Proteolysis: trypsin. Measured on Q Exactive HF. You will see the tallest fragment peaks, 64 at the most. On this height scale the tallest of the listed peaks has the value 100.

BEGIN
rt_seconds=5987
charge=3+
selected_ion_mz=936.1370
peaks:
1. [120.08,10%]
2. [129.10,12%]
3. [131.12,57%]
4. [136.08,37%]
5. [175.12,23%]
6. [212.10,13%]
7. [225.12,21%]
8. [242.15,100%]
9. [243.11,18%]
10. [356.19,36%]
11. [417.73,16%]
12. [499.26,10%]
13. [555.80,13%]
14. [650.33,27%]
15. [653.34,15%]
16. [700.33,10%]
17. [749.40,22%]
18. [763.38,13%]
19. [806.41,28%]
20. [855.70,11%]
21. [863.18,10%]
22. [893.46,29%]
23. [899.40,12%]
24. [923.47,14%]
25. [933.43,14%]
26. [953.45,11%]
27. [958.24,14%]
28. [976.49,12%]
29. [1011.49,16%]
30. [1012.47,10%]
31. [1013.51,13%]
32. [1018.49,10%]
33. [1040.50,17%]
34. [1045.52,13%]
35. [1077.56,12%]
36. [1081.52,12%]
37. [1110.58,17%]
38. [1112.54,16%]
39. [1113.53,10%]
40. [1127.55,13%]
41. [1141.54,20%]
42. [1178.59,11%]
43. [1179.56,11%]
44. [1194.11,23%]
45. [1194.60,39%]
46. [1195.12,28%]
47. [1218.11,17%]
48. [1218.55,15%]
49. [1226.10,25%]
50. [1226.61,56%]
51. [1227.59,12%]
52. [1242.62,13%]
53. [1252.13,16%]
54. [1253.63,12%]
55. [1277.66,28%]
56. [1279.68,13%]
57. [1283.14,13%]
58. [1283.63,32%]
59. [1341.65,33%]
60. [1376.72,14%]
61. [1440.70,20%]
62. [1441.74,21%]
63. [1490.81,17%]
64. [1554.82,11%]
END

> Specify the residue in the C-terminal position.
It is arginine (R).

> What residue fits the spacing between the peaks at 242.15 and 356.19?
Taking the difference yields 114.04, in agreement with asparagine (N), residue mass 114.04.

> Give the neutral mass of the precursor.
2805.389 Da [(m/z − 1.00728) × 3].

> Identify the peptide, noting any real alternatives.
LQNPTYGDLNHLVSLTM[+15.9949]SGVTTC[+57.0215]LR, high

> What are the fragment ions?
{"imm Y": 136.08, "y1": 175.12, "b2-NH3": 225.12, "b2": 242.15, "b3": 356.19, "y5": 650.33, "b6-NH3": 700.33, "y6": 749.40, "y7": 806.41, "y8": 893.46, "y9-CH4SO": 976.49, "y9": 1040.50, "y19++": 1045.52, "y10": 1141.54, "y22-CH4SO++": 1194.11, "y22++": 1226.10, "y22++ isotope": 1226.61, "y12-CH4SO": 1277.66, "y23++": 1283.14, "y12": 1341.65, "y13-CH4SO": 1376.72, "y13": 1440.70}

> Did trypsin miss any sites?
Zero missed sites.

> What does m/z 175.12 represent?
The peak at m/z 175.12 is the ion y1, which here means the last residue (R), charge 1+.

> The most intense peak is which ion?
What appears at m/z 242.15 is b2, namely the first 2 residues (LQ), charge 1+.